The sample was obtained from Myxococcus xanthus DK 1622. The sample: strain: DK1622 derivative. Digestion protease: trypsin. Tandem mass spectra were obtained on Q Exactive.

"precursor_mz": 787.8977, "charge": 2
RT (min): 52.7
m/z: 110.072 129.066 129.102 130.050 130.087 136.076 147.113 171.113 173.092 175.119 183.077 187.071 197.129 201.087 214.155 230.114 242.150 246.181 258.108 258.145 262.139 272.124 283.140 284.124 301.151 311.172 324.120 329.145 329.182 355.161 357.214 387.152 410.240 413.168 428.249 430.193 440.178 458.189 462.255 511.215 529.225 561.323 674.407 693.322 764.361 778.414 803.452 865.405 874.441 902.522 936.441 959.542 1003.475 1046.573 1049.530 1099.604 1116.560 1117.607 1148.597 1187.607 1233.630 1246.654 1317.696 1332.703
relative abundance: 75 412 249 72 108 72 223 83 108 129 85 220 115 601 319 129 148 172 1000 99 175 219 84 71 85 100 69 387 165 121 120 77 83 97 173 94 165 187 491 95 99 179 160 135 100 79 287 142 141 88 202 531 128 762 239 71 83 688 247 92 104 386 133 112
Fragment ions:
147.113,y_1 +K
246.181,y_2 +V
462.255,y_4 +SE
561.323,y_5 +V
674.407,y_6 +L
803.452,y_7 +E
902.522,y_8 +V
959.542,y_9 +G
1046.573,y_10 +S
1117.607,y_11 +A
1246.654,y_12 +E
1317.696,y_13 +A
129.066,b_2 +AG
258.108,b_3 +E
329.145,b_4 +A
458.189,b_5 +E
529.225,b_6 +A
129.102,y_1-H2O
130.087,y_1-NH3
357.214,y_3-H2O
1099.604,y_11-H2O
440.178,b_5-H2O
511.215,b_6-H2O
230.114,a_3
301.151,a_4
430.193,a_5
173.092,int EA-CO
183.077,int EA-H2O
187.071,int GE
201.087,int EA
272.124,int AEA
387.152,int GEAE
Hits: {"AGEAEASGVELVSEVK": "99%"}
Formula: C66H111N17O27; Precursor error: -1.7 ppm; Share of listed intensity explained: 68%; From protein: Lipoprotein (MXAN_2423, Q1D9N0); Protein positions: 156-171; Organism: Myxococcus xanthus; Observed mass: 1573.781 Da